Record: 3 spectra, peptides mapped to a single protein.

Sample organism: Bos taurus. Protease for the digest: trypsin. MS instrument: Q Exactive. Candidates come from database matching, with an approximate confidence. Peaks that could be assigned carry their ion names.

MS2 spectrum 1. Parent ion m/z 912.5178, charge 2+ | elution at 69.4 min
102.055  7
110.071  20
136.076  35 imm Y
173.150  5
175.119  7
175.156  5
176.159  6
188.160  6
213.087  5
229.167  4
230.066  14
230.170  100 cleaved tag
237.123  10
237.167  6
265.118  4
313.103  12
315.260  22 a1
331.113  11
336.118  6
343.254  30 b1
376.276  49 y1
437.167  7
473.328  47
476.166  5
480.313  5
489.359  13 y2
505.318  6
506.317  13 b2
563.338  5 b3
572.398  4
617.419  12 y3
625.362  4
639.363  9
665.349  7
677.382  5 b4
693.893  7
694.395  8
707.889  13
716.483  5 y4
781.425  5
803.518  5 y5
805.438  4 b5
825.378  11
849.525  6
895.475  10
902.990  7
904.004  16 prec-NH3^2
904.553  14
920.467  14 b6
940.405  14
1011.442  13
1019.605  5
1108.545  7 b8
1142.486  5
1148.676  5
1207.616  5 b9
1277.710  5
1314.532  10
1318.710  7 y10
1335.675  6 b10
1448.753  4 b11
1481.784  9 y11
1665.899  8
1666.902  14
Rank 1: (tmt)-IYGNQDTSVQLK(tmt) (almost certain)

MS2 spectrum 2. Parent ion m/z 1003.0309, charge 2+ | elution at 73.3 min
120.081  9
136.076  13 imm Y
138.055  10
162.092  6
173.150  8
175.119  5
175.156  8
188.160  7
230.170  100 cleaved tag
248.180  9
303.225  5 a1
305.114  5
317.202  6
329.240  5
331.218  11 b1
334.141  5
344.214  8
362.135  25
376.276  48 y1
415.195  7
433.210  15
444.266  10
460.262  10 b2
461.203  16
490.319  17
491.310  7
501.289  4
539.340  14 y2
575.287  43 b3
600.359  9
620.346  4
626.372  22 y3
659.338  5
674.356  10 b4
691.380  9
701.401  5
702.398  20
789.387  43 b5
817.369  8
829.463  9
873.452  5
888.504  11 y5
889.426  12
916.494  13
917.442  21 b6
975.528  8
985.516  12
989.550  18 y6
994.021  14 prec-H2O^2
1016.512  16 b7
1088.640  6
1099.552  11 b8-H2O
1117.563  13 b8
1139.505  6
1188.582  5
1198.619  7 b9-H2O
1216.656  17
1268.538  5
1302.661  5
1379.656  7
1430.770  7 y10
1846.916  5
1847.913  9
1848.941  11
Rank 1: (tmt)-TEDVDQVTVYSYK(tmt) (almost certain)

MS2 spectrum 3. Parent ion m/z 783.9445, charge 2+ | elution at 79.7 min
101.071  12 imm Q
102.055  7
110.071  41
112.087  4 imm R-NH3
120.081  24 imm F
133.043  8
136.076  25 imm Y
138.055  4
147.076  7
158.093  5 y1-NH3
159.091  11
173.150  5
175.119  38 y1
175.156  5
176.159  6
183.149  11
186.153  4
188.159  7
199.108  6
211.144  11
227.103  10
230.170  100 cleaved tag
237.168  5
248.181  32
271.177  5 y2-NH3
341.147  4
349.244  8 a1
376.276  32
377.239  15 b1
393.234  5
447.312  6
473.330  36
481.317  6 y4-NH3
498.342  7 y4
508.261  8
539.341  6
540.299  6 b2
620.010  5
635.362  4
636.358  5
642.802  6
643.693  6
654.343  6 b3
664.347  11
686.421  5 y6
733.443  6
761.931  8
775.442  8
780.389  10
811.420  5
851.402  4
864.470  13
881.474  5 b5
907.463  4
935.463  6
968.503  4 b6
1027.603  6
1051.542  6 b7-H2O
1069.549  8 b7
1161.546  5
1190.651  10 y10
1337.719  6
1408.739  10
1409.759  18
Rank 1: (tmt)-FYNQVSTPLLR (almost certain)

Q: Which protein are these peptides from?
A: Inter-alpha-trypsin inhibitor heavy chain 2 (ITIH2, A0AAA9RW75).

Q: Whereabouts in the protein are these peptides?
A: TEDVDQVTVYSYK (137-149), IYGNQDTSVQLK (549-560), FYNQVSTPLLR (562-572).

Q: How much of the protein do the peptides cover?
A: 4%, that is 36 of 1019 residues.